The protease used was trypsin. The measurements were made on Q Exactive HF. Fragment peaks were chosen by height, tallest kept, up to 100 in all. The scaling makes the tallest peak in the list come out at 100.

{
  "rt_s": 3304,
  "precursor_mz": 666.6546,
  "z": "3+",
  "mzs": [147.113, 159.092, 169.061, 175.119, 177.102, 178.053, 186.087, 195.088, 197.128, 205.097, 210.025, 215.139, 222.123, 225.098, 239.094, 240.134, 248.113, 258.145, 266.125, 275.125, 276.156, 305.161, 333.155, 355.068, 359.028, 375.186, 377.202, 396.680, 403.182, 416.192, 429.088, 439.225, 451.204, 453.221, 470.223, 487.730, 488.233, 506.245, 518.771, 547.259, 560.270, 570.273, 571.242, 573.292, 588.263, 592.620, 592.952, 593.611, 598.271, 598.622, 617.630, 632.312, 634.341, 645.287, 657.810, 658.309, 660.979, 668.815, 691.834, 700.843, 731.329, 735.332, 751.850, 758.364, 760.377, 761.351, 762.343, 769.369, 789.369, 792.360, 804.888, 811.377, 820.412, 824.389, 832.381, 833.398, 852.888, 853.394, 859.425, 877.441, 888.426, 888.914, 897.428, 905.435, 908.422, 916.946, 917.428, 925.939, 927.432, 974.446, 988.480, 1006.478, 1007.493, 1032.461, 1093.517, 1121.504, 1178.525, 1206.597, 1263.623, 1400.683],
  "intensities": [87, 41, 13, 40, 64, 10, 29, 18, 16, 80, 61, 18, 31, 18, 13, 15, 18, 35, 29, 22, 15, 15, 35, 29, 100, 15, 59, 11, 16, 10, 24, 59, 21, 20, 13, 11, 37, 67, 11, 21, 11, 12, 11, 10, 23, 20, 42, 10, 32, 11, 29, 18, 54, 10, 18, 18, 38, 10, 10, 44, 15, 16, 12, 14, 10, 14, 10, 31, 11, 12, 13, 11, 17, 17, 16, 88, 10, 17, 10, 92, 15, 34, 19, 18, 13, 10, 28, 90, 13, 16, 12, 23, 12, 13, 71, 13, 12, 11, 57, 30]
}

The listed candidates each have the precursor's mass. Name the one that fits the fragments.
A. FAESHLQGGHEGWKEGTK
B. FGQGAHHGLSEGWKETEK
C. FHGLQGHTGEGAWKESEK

Final answer: B, FGQGAHHGLSEGWKETEK. Series b and y, matched ions: 3 for A, 32 for B and 6 for C.

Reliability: firm
Interpreted peaks: y1 147.113, imm W 159.092, a2 177.102, internal GQ 186.087, internal HG 195.088, b2 205.097, y2-H2O 258.145, internal GAH 266.125, internal HH 275.125, y2 276.156, a3 305.161, b3 333.155, y3 377.202, b8 2+ 396.680, internal GAHH 403.182, y7 2+ 439.225, b9 2+ 453.221, b10-H2O 2+ 487.730, y4-H2O 488.233, y4 506.245, y9 2+ 547.259, a6 570.273, b6 598.271, y16 3+ 598.622, y17 3+ 617.630, y11 2+ 632.312, y5 634.341, parent-NH3 3+ 660.979, y12-H2O 2+ 691.834, y12 2+ 700.843, b7 735.332, y13 2+ 769.369, b8 792.360, y14 2+ 804.888, b15 2+ 811.377, y6 820.412, y15-H2O 2+ 824.389, y15 2+ 833.398, b16-H2O 2+ 852.888, b16-NH3 2+ 853.394, y7-H2O 859.425, y7 877.441, y16-NH3 2+ 888.914, y16 2+ 897.428, b9 905.435, y17-H2O 2+ 916.946, b17-H2O 2+ 917.428, y17 2+ 925.939, b10-H2O 974.446, y8-H2O 988.480, y8 1006.478, y9 1093.517, b11 1121.504, b12 1178.525, y10 1206.597, y11 1263.623, y12 1400.683